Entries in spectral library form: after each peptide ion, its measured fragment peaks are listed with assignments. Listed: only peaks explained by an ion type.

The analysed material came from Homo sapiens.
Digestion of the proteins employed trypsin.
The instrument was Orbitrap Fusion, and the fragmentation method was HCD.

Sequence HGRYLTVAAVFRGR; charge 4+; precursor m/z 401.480
[110.07,100.0] [imm. H];
[112.09,8.2] [imm. R-NH3];
[115.09,8.9] [internal-AA-CO];
[120.08,18.7] [imm. F];
[136.07,18.4] [imm. Y];
[143.08,3.7] [internal-AA];
[143.12,8.9] [internal-VA-CO];
[158.09,6.2] [y1-NH3];
[171.11,5.7] [internal-VA];
[173.13,16.2] [internal-TV-CO];
[175.12,21.6] [y1];
[176.10,14.6] [b3^2];
[195.09,4.7] [b2];
[201.12,5.0] [internal-TV];
[214.13,6.8] [y2-H2O];
[232.14,9.9] [y2];
[242.15,4.2] [internal-VAA];
[249.16,3.0] [internal-YL-CO];
[268.16,2.7] [y4^2];
[277.15,3.3] [internal-YL];
[314.17,4.8] [b5^2];
[317.69,4.4] [y5^2];
[334.16,7.7] [b3-NH3];
[351.19,4.9] [b3];
[353.21,7.6] [y6^2];
[355.69,5.8] [b6-H2O^2];
[364.69,12.3] [b6^2];
[371.21,8.5] [y3-NH3];
[388.73,31.0] [y7^2];
[405.22,4.7] [b7-H2O^2];
[414.23,10.5] [b7^2];
[438.26,17.9] [y8^2];
[449.75,9.8] [b8^2];
[488.78,17.3] [y9^2];
[489.28,34.1] [y13^3];
[497.22,9.6] [b4-NH3];
[518.28,31.4] [y4-NH3];
[535.31,4.2] [y4];
[545.32,7.3] [y10^2];
[610.30,2.7] [b5-NH3];
[617.35,14.2] [y5-NH3];
[626.86,4.3] [y11^2];
[634.37,4.5] [y5];
[688.38,12.4] [y6-NH3];
[705.41,3.9] [y6];
[710.37,7.2] [b6-H2O];
[728.38,4.7] [b6];
[759.42,12.4] [y7-NH3];
[776.45,6.4] [y7];
[858.49,3.0] [y8-NH3];
[898.48,4.3] [b8]
How sure: 0.99

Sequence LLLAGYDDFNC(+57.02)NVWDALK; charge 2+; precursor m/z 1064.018
[120.08,14.0] [imm. F];
[129.10,14.2] [y1-H2O];
[130.09,6.6] [y1-NH3];
[133.04,3.1] [imm. C(cam)];
[136.07,20.8] [imm. Y];
[147.11,15.1] [y1];
[157.13,6.7] [internal-LA-CO];
[159.09,6.1] [imm. W];
[185.13,11.6] [internal-LA];
[193.10,9.5] [internal-GY-CO];
[199.18,78.3] [a2];
[221.09,5.1] [internal-GY];
[227.17,100.0] [b2];
[242.15,17.3] [internal-LAG];
[260.20,9.4] [y2];
[275.08,6.1] [internal-NC(+57.02)];
[279.10,4.0] [internal-YD];
[292.13,4.5] [internal-AGY];
[298.21,5.9] [internal-LLA];
[300.16,3.0] [internal-DAL];
[302.11,2.6] [internal-WD];
[331.23,10.5] [y3];
[336.12,4.2] [internal-GYD];
[340.26,19.3] [b3];
[355.23,6.7] [internal-LLAG];
[373.15,10.6] [internal-WDA];
[374.15,8.1] [internal-C(+57.02)NV];
[389.12,2.4] [internal-NC(+57.02)N];
[394.12,4.5] [internal-YDD];
[405.21,7.1] [internal-LAGY];
[407.15,4.0] [internal-AGYD];
[446.26,16.5] [y4];
[472.21,3.1] [internal-VWDA];
[488.19,6.5] [internal-NC(+57.02)NV];
[632.34,26.3] [y5];
[731.40,5.9] [y6];
[845.44,4.9] [y7];
[1005.47,7.5] [y8];
[1008.50,4.1] [b9];
[1009.49,4.4] [b9+i];
[1119.51,10.7] [y9];
[1266.58,4.8] [y10];
[1381.61,3.9] [y11];
[1716.71,4.4] [y14]
How sure: 0.99